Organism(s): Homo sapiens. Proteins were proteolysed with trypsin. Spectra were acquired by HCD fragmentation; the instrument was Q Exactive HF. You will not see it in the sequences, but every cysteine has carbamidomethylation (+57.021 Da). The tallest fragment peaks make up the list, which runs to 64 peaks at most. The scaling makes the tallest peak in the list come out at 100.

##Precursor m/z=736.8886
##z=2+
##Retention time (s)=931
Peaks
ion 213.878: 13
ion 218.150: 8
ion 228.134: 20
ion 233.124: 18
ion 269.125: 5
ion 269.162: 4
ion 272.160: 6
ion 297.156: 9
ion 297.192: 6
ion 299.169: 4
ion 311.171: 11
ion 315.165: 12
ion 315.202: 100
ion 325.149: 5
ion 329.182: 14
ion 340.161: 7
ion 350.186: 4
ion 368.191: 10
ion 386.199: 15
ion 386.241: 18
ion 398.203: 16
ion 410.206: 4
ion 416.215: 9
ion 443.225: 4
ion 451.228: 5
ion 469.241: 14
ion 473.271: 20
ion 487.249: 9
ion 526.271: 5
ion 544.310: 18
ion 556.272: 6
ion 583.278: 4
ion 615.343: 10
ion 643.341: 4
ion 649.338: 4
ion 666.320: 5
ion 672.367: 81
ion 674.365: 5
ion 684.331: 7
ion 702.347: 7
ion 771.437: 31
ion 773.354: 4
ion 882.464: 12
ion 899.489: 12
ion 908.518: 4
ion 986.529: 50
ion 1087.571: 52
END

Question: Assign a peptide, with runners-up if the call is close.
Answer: ASGK[Acetyl]TSQVGAASAPAK
Confidence: 99%

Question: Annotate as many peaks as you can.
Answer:
218.15: y(2)
315.20: y(3)
386.24: y(4)
473.27: y(5)
544.31: y(6)
615.34: y(7)
672.37: y(8)
771.44: y(9)
899.49: y(10)
986.53: y(11)
1087.57: y(12)
386.20: b(4)
487.25: b(5)
702.35: b(7)
297.19: y(3)-H2O
882.46: y(10)-NH3
649.34: y(14)-NH3²⁺
368.19: b(4)-H2O
469.24: b(5)-H2O
556.27: b(6)-H2O
684.33: b(7)-H2O
228.13: internal GK[Acetyl]
272.16: internal K[Acetyl]T
297.16: internal SGK[Acetyl]-H2O
299.17: internal VGAA
311.17: internal GK[Acetyl]T-H2O
315.17: internal SGK[Acetyl]
329.18: internal GK[Acetyl]T
416.22: internal SGK[Acetyl]T

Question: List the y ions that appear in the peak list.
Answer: y2, y3, y4, y5, y6, y7, y8, y9, y10, y11 and y12.

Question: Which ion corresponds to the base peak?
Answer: m/z 315.202 is labelled y(3), which refers to the last 3 residues (PAK), charge 1+.

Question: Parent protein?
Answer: Treacle protein (TCOF1, Q13428), residues 364 to 379.

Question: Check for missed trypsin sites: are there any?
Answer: No missed sites.